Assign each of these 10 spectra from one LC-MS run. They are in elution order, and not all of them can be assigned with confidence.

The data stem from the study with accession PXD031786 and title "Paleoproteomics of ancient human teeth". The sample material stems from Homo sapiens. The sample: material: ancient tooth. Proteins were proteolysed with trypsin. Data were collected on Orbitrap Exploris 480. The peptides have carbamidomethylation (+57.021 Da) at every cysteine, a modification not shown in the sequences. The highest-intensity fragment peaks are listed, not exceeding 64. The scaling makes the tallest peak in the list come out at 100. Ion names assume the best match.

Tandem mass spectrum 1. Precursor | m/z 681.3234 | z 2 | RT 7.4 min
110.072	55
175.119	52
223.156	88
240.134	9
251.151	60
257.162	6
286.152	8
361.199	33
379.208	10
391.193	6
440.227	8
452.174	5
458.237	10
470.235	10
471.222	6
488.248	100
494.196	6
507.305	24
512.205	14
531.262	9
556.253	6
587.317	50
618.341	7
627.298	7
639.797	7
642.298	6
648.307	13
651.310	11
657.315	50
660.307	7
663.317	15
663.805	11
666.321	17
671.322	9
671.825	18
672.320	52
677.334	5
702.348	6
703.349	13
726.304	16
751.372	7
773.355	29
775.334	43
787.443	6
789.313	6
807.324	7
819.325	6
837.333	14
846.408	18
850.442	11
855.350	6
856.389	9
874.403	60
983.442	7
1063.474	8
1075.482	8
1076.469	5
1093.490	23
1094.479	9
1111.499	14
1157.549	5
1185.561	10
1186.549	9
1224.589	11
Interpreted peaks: [(175.119, "y1"), (391.193, "y3"), (488.248, "y4"), (587.317, "y5"), (726.304, "y6"), (855.350, "y7"), (983.442, "y8"), (1111.499, "y9"), (556.253, "y9++"), (1224.589, "y10"), (251.151, "b2"), (379.208, "b3"), (507.305, "b4"), (775.334, "b6"), (874.403, "b7"), (286.152, "y2-H2O"), (470.235, "y4-H2O"), (471.222, "y4-NH3"), (837.333, "y7-H2O"), (1093.490, "y9-H2O"), (1094.479, "y9-NH3"), (361.199, "b3-H2O"), (618.341, "b5-H2O"), (856.389, "b7-H2O"), (223.156, "a2"), (846.408, "a7"), (672.320, "p-H2O++"), (257.162, "internal QK"), (110.072, "H immonium")]
Top candidate: HIQKEDVPSER and an aluminium ion in place of three protons (+23.958 Da), position not fixed by the fragments 0.90
From protein: Alpha-S1-casein (CSN1S1, P02662)

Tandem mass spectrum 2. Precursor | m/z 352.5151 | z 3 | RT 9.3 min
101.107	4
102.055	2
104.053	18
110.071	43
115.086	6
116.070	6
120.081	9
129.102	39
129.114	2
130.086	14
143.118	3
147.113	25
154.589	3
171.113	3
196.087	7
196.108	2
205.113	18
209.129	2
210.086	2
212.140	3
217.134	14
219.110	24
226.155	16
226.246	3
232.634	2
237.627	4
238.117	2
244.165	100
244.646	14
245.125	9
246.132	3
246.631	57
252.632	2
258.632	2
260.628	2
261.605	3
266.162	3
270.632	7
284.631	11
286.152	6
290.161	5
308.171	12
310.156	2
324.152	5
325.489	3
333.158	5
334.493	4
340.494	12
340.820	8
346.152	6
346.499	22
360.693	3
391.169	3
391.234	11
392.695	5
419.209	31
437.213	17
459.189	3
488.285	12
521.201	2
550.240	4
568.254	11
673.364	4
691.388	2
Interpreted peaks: [(147.113, "y1"), (244.165, "y2"), (391.234, "y3"), (488.285, "y4"), (244.646, "y4++"), (308.171, "b2"), (154.589, "b2++"), (437.213, "b3"), (219.110, "b3++"), (568.254, "b4"), (284.631, "b4++"), (333.158, "b5++"), (129.102, "y1-H2O"), (130.086, "y1-NH3"), (226.155, "y2-H2O"), (290.161, "b2-H2O"), (550.240, "b4-H2O"), (324.152, "b5-H2O++"), (101.107, "K immonium"), (102.055, "E immonium"), (104.053, "M immonium"), (110.071, "H immonium"), (120.081, "F immonium")]
Top candidate: [Acetyl]-HKEMPFPK 0.90
Calculated mass: 1054.5270 Da
Matched intensity: 59%
From protein: Beta-casein (CSN2, P02666)
Stretches of unproven order: H1-K2

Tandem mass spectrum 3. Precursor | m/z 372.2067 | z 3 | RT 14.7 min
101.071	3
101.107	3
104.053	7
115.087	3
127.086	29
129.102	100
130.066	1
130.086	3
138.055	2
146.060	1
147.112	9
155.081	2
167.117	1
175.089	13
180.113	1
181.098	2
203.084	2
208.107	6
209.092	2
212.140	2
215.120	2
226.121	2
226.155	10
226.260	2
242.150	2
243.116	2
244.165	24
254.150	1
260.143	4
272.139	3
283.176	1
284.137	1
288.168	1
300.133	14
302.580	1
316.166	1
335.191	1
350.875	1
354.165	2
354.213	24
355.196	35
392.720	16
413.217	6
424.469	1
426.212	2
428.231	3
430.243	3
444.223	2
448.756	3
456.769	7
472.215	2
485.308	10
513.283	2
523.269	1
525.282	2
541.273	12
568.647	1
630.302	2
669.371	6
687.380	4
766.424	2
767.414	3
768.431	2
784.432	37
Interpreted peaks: [(147.112, "y1"), (244.165, "y2"), (485.308, "y4"), (687.380, "y5"), (784.432, "y6"), (392.720, "y6++"), (456.769, "y7++"), (203.084, "b2"), (428.231, "b4"), (630.302, "b5"), (129.102, "y1-H2O"), (130.086, "y1-NH3"), (226.155, "y2-H2O"), (354.213, "y3-H2O"), (355.196, "y3-NH3"), (175.089, "a2"), (413.217, "internal PW[Oxidation]I"), (444.223, "internal W[Oxidation]IQ"), (541.273, "internal PW[Oxidation]IQ"), (101.071, "Q immonium"), (101.107, "K immonium"), (104.053, "M immonium")]
Top candidate: AMKPW[Oxidation]IQPK 0.70

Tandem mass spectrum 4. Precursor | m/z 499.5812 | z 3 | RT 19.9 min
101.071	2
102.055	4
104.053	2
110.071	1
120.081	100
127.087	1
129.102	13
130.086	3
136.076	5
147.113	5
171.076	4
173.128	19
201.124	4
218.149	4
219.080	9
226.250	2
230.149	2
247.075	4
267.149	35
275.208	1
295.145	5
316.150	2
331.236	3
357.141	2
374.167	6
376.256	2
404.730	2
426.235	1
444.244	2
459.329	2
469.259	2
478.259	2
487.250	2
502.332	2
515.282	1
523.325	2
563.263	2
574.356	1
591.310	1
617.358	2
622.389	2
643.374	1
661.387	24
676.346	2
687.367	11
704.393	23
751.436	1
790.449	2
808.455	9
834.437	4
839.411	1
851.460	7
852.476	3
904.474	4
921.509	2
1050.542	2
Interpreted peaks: [(147.113, "y1"), (275.208, "y2"), (376.256, "y3"), (523.325, "y4"), (622.389, "y5"), (751.436, "y6"), (852.476, "y7"), (921.509, "y8"), (1050.542, "y9"), (201.124, "b2"), (316.150, "b3"), (129.102, "y1-H2O"), (130.086, "y1-NH3"), (904.474, "y8-NH3"), (173.128, "a2"), (171.076, "internal S[Dehydrated]T"), (219.080, "internal DM-CO"), (230.149, "internal TK"), (247.075, "internal DM"), (102.055, "E immonium"), (104.053, "M immonium"), (120.081, "F immonium")]
Top candidate: TVDMES[Dehydrated]TEVFTKK 0.55; else TVDME[Dehydrated]STEVFTKK 0.10; else TVDMEST[Dehydrated]EVFTKK 0.05

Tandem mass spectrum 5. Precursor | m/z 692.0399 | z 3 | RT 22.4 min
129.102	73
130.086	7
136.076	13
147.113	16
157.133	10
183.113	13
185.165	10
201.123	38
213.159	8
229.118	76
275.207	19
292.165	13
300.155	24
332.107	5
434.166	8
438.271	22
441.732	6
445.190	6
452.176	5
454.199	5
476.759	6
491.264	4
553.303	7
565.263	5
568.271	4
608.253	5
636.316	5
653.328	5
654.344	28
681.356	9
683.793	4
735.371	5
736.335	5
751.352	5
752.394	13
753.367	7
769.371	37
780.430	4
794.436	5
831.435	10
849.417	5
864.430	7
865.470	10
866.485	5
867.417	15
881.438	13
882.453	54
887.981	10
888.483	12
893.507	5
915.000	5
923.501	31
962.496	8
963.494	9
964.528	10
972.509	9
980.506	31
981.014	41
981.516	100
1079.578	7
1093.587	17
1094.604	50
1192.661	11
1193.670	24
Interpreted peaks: [(147.113, "y1"), (275.207, "y2"), (438.271, "y3"), (553.303, "y4"), (654.344, "y5"), (769.371, "y6"), (882.453, "y7"), (441.732, "y7++"), (981.516, "y8"), (491.264, "y8++"), (1094.604, "y9"), (1193.670, "y10"), (831.435, "y14++"), (887.981, "y15++"), (923.501, "y16++"), (981.014, "y17++"), (229.118, "b2"), (300.155, "b3"), (881.438, "b8"), (980.506, "b9"), (1093.587, "b10"), (1192.661, "b11"), (129.102, "y1-H2O"), (130.086, "y1-NH3"), (751.352, "y6-H2O"), (972.509, "y17-NH3++"), (962.496, "b9-H2O"), (201.123, "a2"), (185.165, "internal VL-CO"), (213.159, "internal VL"), (292.165, "internal YK"), (332.107, "internal DTD"), (445.190, "internal LDTD"), (136.076, "Y immonium"), (888.483, "y15++ M+1"), (963.494, "b9-H2O M+1")]
Top candidate: IDALN[Ammonia-loss]ENKVLVLDTDYKK 0.35; else IDALNEN[Ammonia-loss]KVLVLDTDYKK 0.35

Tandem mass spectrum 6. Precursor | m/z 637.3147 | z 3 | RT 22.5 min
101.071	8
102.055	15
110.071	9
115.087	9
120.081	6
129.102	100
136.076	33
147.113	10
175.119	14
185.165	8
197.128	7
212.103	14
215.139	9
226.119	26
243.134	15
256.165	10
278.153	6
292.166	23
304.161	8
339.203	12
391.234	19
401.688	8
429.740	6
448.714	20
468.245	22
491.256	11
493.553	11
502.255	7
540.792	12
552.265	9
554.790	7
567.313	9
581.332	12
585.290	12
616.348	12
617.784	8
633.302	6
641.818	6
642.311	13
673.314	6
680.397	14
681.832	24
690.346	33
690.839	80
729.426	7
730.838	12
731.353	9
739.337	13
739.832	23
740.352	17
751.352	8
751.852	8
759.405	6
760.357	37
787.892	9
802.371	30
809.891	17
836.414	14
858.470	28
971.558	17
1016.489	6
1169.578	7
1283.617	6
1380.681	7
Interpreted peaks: none
Top candidate: unknown

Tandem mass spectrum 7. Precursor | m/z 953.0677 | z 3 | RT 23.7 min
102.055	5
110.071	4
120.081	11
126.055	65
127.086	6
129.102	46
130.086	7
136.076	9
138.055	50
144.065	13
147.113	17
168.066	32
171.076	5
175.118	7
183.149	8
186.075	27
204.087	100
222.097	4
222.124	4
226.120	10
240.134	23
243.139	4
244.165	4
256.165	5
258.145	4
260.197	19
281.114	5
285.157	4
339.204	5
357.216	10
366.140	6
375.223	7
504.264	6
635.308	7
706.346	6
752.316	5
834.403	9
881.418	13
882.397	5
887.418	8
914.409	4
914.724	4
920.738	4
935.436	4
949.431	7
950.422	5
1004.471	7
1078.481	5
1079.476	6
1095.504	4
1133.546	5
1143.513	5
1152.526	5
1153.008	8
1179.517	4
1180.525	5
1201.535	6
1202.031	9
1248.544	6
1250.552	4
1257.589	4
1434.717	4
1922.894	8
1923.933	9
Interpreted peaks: [(147.113, "y1"), (260.197, "y2"), (375.223, "y3"), (504.264, "y4"), (635.308, "y5"), (706.346, "y6"), (834.403, "y7"), (949.431, "y8"), (1078.481, "y9"), (1179.517, "y10"), (258.145, "b2"), (357.216, "b3"), (129.102, "y1-H2O"), (130.086, "y1-NH3"), (1248.544, "y11-H3PO4"), (1079.476, "y19-H3PO4++"), (1250.552, "y22-H3PO4++"), (240.134, "b2-H2O"), (339.204, "b3-H2O"), (102.055, "a1"), (1180.525, "y10 M+1")]
Top candidate: EKVNELS[Phospho]KDIGSES[Phospho]TEDQAMEDIK picked at isotope +2 0.40; else EKVNELSKDIGS[Phospho]ES[Phospho]TEDQAMEDIK picked at isotope +2 0.35; else EKVNELS[Phospho]KDIGS[Phospho]ESTEDQAMEDIK picked at isotope +2 0.15
From protein: Alpha-S1-casein (CSN1S1, P02662)

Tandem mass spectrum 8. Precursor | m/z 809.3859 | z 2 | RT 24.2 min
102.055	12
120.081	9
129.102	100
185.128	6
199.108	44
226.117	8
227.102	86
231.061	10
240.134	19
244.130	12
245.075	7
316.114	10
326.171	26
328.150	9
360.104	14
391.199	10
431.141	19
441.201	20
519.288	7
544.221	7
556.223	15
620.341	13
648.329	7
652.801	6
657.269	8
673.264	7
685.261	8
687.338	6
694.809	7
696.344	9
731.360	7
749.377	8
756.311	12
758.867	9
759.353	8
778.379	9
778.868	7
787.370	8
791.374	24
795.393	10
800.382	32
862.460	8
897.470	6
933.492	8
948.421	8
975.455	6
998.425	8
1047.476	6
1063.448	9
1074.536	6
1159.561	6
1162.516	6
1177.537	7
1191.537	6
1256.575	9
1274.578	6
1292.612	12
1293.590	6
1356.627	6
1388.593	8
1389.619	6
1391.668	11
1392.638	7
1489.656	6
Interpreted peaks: none
Top candidate: not identified

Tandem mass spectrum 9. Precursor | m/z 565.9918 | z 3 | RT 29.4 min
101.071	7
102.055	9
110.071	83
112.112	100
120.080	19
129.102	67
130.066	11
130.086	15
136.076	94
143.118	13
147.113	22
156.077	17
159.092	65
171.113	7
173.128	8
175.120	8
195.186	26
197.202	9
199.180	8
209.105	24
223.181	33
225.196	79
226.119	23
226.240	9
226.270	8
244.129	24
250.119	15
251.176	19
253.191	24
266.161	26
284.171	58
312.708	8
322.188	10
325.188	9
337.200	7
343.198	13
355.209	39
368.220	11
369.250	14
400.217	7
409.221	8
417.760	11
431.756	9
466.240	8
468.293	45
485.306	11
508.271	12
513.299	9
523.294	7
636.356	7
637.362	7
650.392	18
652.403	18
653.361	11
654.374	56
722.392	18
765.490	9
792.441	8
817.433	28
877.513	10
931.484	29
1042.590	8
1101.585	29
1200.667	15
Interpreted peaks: [(147.113, "y1"), (284.171, "y2"), (355.209, "y3"), (468.293, "y4"), (654.374, "y5"), (817.433, "y6"), (409.221, "y6++"), (931.484, "y7"), (466.240, "y7++"), (1101.585, "y9"), (1200.667, "y10"), (722.392, "y12++"), (253.191, "b2"), (368.220, "b3"), (652.403, "b6"), (765.490, "b7"), (1042.590, "b9"), (129.102, "y1-H2O"), (130.086, "y1-NH3"), (266.161, "y2-H2O"), (337.200, "y3-H2O"), (431.756, "b8-NH3++"), (112.112, "a1"), (225.196, "a2"), (143.118, "internal GI-CO"), (171.113, "internal GI"), (209.105, "internal AH"), (244.129, "internal DK"), (322.188, "internal LAH"), (343.198, "internal DKV"), (400.217, "internal DKVG"), (508.271, "internal WLAH"), (110.071, "H immonium"), (136.076, "Y immonium"), (159.092, "W immonium")]
Top candidate: [Delta:H(2)C(2)]-ILDKVGINYWLAHK 0.85
Calculated mass: 1694.9508 Da
Matched intensity: 75%
From protein: Alpha-lactalbumin (LALBA, P00711)
Stretches of unproven order: I1-L2

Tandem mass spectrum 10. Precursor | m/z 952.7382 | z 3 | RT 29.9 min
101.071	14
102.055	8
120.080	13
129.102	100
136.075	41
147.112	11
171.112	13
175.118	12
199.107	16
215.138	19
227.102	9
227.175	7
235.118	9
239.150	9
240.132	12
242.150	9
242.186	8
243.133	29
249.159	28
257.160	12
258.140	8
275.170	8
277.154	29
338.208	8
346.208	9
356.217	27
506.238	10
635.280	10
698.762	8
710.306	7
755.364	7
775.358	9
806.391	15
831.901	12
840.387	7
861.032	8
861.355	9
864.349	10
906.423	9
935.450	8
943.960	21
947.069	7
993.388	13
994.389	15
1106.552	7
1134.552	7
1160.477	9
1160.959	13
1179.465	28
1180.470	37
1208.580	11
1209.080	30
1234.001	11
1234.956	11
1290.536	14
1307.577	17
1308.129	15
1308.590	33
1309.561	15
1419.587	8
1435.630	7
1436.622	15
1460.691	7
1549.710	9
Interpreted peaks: [(175.118, "y1"), (906.423, "y7"), (1106.552, "y9"), (1460.691, "y12"), (1160.477, "y19++"), (1234.001, "y20++"), (1290.536, "y21++"), (277.154, "b2"), (257.160, "y2-NH3"), (249.159, "a2"), (947.069, "p-NH3+++"), (101.071, "Q immonium"), (102.055, "E immonium"), (120.080, "F immonium"), (136.075, "Y immonium")]
Top candidate: YLLFCMENSAEPEQSLACQCLVR, carrying a calcium ion in place of two protons (+37.947 Da) at an undetermined site 0.40